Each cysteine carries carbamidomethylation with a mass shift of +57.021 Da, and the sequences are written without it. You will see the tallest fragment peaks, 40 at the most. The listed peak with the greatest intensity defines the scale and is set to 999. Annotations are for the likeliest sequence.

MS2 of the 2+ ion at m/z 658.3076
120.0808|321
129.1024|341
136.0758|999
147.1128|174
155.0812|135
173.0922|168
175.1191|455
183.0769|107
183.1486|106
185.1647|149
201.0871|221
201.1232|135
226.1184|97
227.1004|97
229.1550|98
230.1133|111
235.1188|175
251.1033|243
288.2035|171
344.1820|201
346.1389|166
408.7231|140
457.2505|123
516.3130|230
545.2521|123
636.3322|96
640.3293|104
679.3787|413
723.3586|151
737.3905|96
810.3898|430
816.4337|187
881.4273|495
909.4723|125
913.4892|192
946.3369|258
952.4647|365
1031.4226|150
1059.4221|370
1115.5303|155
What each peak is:
m/z 175.1191: y1
m/z 636.3322: y5
m/z 723.3586: y6
m/z 810.3898: y7
m/z 881.4273: y8
m/z 952.4647: y9
m/z 1115.5303: y10
m/z 201.0871: b2
m/z 183.0769: b2-H2O
m/z 346.1389: b3-H2O
m/z 173.0922: a2
m/z 230.1133: int(AAS)
m/z 120.0808: F immonium
m/z 136.0758: Y immonium
Proposed peptide: EAYAASSWAFGR
Conf.: 99%
Theoretical neutral mass: 1314.5993 Da
Mass error: +1.0 ppm
Intensity explained: 48%
Order not fixed by the main ion series: E1-A2, W8-G11

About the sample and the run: Sample organism: Sporothrix sp. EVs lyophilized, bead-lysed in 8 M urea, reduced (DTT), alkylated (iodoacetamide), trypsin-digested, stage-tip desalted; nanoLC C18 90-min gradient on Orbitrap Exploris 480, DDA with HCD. Digest: trypsin. Spectra were recorded on Orbitrap Exploris 480 using HCD fragmentation.